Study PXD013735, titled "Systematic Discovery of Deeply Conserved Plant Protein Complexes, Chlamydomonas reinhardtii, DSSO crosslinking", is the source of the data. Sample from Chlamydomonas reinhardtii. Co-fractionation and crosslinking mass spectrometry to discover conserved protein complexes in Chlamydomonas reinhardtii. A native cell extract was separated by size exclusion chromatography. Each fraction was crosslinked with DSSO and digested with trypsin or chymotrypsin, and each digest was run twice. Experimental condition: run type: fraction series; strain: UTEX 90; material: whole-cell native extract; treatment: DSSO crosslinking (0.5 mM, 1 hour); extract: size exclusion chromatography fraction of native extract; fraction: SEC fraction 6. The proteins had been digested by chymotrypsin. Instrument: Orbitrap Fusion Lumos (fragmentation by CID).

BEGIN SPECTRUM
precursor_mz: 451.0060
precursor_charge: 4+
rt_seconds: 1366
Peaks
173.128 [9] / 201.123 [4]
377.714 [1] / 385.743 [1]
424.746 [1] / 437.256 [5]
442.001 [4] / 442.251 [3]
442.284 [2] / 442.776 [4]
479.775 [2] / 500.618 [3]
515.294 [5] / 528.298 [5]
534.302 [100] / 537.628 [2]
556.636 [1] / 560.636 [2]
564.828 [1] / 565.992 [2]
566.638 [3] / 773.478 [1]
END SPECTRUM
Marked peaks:
* 173.13 = a2
* 201.12 = b2
* 377.71 = b8-H2O^2+
* 479.78 = y9^2+
* 500.62 = y15^3+
* 515.29 = b5
* 534.30 = y16^3+
* 564.83 = y11^2+
Shortlist:
* SITGRGTVATGRVERGAL 90%
Modified residues: none
Formula: C74H133N27O25
Monoisotopic mass: 1799.9966 Da
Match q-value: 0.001
Protein match: Elongation factor Tu, chloroplastic (tufA, P17746)
Protein positions: 230-247